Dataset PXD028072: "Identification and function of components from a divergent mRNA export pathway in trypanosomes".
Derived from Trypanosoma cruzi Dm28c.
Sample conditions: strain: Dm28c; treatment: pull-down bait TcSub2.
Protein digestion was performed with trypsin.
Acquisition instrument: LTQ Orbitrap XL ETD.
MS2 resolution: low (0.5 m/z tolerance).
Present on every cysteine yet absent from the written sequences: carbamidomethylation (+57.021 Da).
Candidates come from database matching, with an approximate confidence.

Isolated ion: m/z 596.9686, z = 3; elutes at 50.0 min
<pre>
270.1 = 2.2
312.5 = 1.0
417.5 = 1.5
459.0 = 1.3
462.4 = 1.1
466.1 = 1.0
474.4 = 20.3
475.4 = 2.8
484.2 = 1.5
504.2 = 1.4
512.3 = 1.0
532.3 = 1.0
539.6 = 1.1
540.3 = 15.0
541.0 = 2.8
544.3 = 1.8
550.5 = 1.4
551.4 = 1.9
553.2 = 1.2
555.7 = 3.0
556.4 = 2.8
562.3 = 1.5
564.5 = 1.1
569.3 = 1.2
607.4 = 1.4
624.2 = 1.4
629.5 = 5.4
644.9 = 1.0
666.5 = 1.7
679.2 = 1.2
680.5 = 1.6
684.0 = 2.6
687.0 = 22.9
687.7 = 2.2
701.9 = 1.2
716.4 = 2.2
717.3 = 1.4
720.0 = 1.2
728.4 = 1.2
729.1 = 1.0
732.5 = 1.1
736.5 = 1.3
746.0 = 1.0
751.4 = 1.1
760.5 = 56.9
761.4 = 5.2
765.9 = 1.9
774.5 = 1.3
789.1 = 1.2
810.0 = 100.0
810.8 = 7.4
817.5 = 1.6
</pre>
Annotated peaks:
* 810.0 = y14++
* 760.5 = y13++
* 687.0 = y12++
* 540.3 = y14+++
* 629.5 = y11++
* 555.7 = y10++
* 270.1 = b3
Leading candidate: AVVFDFSTADAQAYKR - confident
Explained intensity: 68%
Bond coverage: 5 of 15
Organism: Trypanosoma cruzi
Measured neutral mass: 1787.884 Da
Residues whose order the peaks leave open: A1-V2, S7-R16